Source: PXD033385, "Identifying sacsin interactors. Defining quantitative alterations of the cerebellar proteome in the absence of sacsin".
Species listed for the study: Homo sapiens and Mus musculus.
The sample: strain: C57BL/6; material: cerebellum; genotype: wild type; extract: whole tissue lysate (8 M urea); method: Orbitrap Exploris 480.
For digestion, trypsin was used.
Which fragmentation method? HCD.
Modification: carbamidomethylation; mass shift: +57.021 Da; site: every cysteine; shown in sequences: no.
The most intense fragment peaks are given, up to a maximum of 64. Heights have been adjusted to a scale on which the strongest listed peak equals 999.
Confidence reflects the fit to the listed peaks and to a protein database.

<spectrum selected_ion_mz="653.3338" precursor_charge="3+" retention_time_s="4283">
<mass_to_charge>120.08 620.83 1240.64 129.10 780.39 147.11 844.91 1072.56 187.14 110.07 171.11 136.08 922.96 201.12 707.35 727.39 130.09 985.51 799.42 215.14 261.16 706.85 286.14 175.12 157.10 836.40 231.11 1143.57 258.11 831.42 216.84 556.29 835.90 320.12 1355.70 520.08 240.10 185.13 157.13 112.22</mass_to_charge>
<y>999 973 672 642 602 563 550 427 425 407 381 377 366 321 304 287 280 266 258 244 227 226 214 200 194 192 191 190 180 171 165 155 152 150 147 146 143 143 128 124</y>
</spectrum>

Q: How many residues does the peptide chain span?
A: 17 residues in total.

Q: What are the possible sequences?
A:
* LGVEFGDPASSVFRWYK	very strong, 99%

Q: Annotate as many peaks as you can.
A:
F immonium: 120.08
y1-18: 129.10
y1-17: 130.09
Y immonium: 136.08
y1: 147.11
int. GV: 157.10
b2: 171.11
int. GVE: 286.14
int. FGD: 320.12
y10(2+): 620.83
y12(2+): 706.85
y12(2+) iso1: 707.35
y13(2+): 780.39
y5: 799.42
y14-18(2+): 835.90
y14-17(2+): 836.40
y14(2+): 844.91
y16(2+): 922.96
y8: 1072.56
y10: 1240.64

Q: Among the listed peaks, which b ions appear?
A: b2.

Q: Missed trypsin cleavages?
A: Yes; the enzyme missed 1, after R14.